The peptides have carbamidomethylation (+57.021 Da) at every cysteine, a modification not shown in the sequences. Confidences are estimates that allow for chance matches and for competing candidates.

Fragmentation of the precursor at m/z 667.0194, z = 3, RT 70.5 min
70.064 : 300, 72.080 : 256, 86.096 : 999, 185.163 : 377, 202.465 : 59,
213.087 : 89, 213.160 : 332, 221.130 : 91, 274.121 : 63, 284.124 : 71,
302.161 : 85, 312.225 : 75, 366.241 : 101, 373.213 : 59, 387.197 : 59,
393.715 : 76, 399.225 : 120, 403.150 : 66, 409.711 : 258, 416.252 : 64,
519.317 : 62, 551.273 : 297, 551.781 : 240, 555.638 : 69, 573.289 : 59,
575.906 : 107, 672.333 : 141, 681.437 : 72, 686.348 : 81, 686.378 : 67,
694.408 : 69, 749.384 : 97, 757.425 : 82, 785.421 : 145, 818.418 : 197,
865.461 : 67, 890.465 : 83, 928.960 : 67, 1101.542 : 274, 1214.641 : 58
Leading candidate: VIVAECILPDAPDSSLATK - fairly confident
PTMs: only the fixed ones
Formula: C87H147N21O30S
Theoretical neutral mass: 1998.0343 Da
From protein: Caffeic acid 3-O-methyltransferase (L484_003471, W9R5L1)
Residues: 76-94
Residues the ladder does not order: V1-I2, A4-C6, P9-A11, P12-S14, S15-K19
Matched peaks: 70.06 is immonium P, 72.08 is immonium V, 86.10 is immonium L/I, 185.16 is a2, 213.09 is internal-PD, 213.16 is b2, 274.12 is internal-CI, 284.12 is internal-PDA, 312.23 is b3, 409.71 is y8++, 519.32 is y5, 551.27 is y11++, 672.33 is b6, 757.43 is a7, 785.42 is b7, 818.42 is y8, 1101.54 is y11, 1214.64 is y12

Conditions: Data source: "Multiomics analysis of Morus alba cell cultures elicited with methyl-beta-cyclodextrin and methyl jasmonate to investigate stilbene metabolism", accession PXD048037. The sample was obtained from Morus alba. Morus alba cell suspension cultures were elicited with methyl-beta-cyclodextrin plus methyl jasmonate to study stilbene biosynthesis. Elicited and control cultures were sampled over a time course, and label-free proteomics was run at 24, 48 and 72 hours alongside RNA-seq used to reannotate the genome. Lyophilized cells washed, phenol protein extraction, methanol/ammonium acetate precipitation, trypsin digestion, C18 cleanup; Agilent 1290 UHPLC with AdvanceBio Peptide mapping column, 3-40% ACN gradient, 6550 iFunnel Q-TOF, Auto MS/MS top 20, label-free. Sample details: material: suspension culture cells; extract: total protein, phenol extraction, tryptic digest; treatment: control (unelicited); time: 72 h. Proteolysis: trypsin. Fragmentation: CID; instrument: 6550 iFunnel Q-TOF LC/MS.